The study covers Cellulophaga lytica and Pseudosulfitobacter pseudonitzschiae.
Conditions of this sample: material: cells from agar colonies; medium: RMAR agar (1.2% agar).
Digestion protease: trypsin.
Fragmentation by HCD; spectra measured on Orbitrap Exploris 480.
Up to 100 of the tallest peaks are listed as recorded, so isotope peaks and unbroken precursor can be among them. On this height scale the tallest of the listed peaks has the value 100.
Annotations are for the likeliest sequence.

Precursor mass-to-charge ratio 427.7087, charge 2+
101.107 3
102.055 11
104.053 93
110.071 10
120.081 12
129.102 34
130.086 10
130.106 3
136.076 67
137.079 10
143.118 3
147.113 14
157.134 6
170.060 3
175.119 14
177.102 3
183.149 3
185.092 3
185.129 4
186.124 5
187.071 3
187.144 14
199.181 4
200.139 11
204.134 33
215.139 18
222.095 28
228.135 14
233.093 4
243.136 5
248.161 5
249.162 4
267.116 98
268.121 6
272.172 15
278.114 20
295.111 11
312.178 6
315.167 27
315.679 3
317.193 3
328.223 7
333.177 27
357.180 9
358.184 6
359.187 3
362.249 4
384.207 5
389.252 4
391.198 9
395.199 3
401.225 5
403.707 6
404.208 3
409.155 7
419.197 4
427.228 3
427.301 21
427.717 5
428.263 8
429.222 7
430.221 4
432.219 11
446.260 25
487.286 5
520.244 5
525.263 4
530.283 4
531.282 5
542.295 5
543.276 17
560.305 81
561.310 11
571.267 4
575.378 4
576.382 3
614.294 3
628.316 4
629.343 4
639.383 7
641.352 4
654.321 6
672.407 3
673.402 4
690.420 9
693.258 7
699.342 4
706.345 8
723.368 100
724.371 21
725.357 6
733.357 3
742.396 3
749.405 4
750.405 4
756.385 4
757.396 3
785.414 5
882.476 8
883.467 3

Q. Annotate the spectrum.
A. 723.368 y6 | 267.116 a2 | 104.053 imm(M) | 560.305 y5 | 136.076 imm(Y) | 129.102 y1-H2O | 204.134 y2 | 333.177 y3 | 315.167 y3-H2O | 446.260 y4 | 724.371 y6 isotope | 278.114 internal YN | 215.139 internal LE-CO | 543.276 y5-NH3 | 147.113 y1 | 228.135 internal NL | 200.139 internal NL-CO | 561.310 y5 isotope | 295.111 b2 | 102.055 imm(E) | 130.086 y1-NH3 | 137.079 imm(Y) isotope | 391.198 internal YNL | 357.180 internal NLE | 706.345 y6-NH3 | 409.155 b3 | 268.121 a2 isotope | 520.244 internal YNLE | 243.136 internal LE | 186.124 y2-H2O | 542.295 y5-H2O | 419.197 parent-NH3++ | 187.071 internal EG | 130.106 y1-H2O isotope | 101.107 imm(K)

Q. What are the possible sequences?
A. MYNLEGK
Posterior probability: 99%

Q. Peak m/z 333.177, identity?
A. The annotation at m/z 333.177 is y3, which stands for the last 3 residues (EGK), charge 1+.

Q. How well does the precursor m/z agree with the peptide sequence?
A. m/z calculated: 427.7075. Resulting error: +2.9 ppm.